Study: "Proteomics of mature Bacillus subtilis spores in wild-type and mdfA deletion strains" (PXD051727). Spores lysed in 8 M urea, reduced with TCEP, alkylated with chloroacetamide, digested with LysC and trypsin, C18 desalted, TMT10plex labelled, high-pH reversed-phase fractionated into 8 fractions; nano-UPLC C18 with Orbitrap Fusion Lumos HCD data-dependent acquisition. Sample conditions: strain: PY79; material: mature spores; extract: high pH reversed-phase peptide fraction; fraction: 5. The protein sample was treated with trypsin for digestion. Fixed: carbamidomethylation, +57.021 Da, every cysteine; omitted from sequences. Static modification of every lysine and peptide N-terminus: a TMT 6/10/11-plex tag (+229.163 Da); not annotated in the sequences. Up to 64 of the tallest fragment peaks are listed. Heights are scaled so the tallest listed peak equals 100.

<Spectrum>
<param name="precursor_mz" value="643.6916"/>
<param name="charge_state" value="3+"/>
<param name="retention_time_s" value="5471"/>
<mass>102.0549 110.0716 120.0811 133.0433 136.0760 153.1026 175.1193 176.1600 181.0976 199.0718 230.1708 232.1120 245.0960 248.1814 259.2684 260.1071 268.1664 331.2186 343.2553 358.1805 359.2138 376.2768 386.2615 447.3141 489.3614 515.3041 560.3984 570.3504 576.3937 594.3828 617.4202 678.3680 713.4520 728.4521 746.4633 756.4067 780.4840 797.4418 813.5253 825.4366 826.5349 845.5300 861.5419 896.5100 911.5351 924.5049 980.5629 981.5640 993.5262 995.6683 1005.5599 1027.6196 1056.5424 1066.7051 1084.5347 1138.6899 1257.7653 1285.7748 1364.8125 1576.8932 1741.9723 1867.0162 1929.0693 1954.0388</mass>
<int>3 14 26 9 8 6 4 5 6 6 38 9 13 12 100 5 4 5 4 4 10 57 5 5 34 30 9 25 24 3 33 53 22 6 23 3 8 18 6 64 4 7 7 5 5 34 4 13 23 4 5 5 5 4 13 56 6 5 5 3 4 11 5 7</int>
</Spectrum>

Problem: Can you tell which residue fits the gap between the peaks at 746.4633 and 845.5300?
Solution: The gap equals 99.0667 and corresponds to valine (V), which has a residue mass of 99.0684.

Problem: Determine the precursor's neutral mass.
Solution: 1928.053 Da; that is (m/z − 1.00728) times 3.

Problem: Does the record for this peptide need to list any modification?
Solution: No, none.

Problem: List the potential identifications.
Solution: GLDYFVCVEGALK (confidence 98%)

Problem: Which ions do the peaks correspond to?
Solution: 376.2768 [y1 +K], 489.3614 [y2 +L], 560.3984 [y3 +A], 617.4202 [y4 +G], 746.4633 [y5 +E], 845.5300 [y6 +V], 1005.5599 [y7 +C], 515.3041 [b3 +GLD], 678.3680 [b4 +Y], 825.4366 [b5 +F], 924.5049 [b6 +V], 1084.5347 [b7 +C], 728.4521 [y5-H2O], 797.4418 [a5], 896.5100 [a6], 1056.5424 [a7], 1929.0693 [precursor], 232.1120 [internal VC-CO], 260.1071 [internal VC], 102.0549 [imm E], 120.0811 [imm F], 133.0433 [imm C(cam)], 136.0760 [imm Y], 230.1708 [tag ion]